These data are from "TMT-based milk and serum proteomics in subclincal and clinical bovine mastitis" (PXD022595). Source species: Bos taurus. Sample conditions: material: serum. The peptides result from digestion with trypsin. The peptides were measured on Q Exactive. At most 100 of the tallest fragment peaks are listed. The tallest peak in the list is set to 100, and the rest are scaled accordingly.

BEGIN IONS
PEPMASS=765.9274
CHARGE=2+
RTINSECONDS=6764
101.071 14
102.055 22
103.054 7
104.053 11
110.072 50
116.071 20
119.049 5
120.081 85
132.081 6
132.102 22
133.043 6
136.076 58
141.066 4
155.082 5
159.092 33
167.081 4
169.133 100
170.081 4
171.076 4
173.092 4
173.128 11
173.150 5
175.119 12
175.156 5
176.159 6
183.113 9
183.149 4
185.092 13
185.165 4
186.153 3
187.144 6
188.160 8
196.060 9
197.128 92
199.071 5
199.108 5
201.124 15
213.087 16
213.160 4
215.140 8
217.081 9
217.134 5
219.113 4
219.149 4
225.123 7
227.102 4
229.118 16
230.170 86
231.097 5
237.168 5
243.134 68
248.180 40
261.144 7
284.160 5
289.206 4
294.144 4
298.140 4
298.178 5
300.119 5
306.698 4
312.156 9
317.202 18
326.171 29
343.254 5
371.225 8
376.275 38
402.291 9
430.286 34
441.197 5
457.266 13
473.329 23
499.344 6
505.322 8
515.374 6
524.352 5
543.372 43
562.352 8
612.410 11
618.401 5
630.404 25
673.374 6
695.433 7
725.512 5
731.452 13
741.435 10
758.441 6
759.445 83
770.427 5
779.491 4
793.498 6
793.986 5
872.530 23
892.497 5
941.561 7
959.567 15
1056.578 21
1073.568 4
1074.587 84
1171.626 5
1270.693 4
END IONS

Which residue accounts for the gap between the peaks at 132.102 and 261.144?
The gap comes to 129.042. The residue that fits is glutamate (E), residue mass 129.043.

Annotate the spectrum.
132.102 -> y1 +L, 261.144 -> y2 +E, 457.266 -> y4 +PV, 317.202 -> b1 +(+229.16)-S, 430.286 -> b2 +L, 543.372 -> b3 +L, 630.404 -> b4 +S, 759.445 -> b5 +E, 872.530 -> b6 +L, 959.567 -> b7 +S, 1074.587 -> b8 +D, 243.134 -> y2-H2O, 741.435 -> b5-H2O, 1056.578 -> b8-H2O, 289.206 -> a1, 402.291 -> a2, 515.374 -> a3, 731.452 -> a5, 300.119 -> internal-SDP, 312.156 -> internal-DPV, 326.171 -> internal-PVE, 441.197 -> internal-DPVE, 102.055 -> immonium E, 230.170 -> intact tag

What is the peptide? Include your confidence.
(+229.16)-SLLSELSDPVEL
Chance of being right: 99%
Not ruled out: none close